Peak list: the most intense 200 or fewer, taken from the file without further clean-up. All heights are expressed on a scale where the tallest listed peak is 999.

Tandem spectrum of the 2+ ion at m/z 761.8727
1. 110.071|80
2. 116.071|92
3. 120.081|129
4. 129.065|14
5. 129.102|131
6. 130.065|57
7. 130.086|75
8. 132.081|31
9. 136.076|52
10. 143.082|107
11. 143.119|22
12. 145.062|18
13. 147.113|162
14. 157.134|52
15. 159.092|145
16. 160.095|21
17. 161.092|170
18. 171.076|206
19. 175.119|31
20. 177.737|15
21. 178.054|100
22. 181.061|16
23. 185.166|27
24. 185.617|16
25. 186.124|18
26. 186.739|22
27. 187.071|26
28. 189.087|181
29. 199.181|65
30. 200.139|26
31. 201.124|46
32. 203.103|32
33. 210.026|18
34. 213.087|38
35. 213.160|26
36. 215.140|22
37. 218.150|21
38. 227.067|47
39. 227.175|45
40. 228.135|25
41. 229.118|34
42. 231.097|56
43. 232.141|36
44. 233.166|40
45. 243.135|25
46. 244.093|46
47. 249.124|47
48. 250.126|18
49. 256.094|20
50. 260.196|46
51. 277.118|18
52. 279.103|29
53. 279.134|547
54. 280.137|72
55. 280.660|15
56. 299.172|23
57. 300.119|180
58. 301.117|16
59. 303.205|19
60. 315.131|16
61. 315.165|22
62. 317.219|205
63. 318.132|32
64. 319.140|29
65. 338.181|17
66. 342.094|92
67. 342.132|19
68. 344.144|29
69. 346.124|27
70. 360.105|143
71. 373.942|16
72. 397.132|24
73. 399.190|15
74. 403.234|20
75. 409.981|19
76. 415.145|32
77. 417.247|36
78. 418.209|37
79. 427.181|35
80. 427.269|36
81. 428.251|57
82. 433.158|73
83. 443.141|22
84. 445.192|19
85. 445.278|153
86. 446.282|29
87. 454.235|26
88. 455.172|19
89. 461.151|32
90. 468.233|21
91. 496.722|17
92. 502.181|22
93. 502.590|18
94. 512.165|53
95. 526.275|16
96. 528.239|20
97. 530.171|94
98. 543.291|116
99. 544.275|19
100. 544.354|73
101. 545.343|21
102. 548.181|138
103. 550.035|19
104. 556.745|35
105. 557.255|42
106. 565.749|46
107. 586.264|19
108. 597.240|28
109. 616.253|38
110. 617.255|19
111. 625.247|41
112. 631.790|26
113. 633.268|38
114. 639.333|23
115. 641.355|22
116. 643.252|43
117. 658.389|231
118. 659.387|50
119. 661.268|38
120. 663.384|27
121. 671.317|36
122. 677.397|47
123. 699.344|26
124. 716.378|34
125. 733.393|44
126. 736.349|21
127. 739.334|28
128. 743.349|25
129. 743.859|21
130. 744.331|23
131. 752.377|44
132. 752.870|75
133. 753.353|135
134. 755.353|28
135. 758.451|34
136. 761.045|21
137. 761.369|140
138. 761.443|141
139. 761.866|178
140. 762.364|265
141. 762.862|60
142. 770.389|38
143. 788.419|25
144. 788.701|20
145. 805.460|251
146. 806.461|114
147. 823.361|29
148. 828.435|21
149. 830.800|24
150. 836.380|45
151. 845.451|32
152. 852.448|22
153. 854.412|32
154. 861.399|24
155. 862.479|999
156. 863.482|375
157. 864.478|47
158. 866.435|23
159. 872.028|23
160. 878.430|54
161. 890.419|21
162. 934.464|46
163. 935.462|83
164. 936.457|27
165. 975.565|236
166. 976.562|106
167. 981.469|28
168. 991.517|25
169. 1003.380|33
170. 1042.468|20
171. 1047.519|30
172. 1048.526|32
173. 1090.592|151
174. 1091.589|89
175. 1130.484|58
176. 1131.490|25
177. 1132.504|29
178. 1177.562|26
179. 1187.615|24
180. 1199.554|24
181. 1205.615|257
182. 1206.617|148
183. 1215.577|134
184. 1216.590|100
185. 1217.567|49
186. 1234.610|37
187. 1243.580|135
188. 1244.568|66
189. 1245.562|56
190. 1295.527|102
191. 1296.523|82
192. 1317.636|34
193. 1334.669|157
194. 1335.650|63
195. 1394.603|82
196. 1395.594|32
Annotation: 120.081 imm. F; 129.102 y1-18; 130.086 y1-17; 147.113 y1; 161.092 a2; 171.076 b2-18; 189.087 b2; 200.139 int(VQ-28); 201.124 int(DL-28); 203.103 int(TE-28); 213.087 int(TE-18); 228.135 int(VQ); 229.118 int(DL); 231.097 int(TE); 260.196 y2; 299.172 int(QGL); 300.119 b3-18; 317.219 y3; 318.132 b3; 319.140 int(GFN); 342.094 int(EDD-18); 344.144 int(DDL); 346.124 int(TED); 360.105 int(EDD); 403.234 y7^2; 415.145 b4-18; 418.209 int(GFNV); 427.269 y4-18; 428.251 y4-17; 433.158 b4; 445.278 y4; 446.282 y4 iso1; 461.151 int(TEDD); 530.171 b5-18; 548.181 b5; 643.252 b6-18; 658.389 y6; 659.387 y6 iso1; 661.268 b6; 752.870 parent-18^2; 805.460 y7; 806.461 y7 iso1; 845.451 y8-17; 862.479 y8; 863.482 y8 iso1; 864.478 y8 iso2; 975.565 y9; 976.562 y9 iso1; 1090.592 y10; 1091.589 y10 iso1; 1187.615 y11-18; 1205.615 y11; 1206.617 y11 iso1; 1317.636 y12-17; 1334.669 y12
Candidate sequences:
1. STEDDLGFNVQGLK - firm, 99%
Modifications: none
Chemical formula: C65H103N17O25
Theoretical neutral mass: 1521.7311 Da
Cleavages seen: 11 of 13
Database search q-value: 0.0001
Neutral mass: 1521.731 Da

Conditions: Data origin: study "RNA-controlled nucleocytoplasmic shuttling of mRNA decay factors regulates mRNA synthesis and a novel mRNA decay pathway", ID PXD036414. The sample derives from Saccharomyces cerevisiae. Sample conditions: treatment: anti-FLAG pull-down (bait Xrn1-FLAG); extract: SDS-PAGE in-gel tryptic digest. enzyme=trypsin. The instrument was Q Exactive, and the fragmentation method was HCD.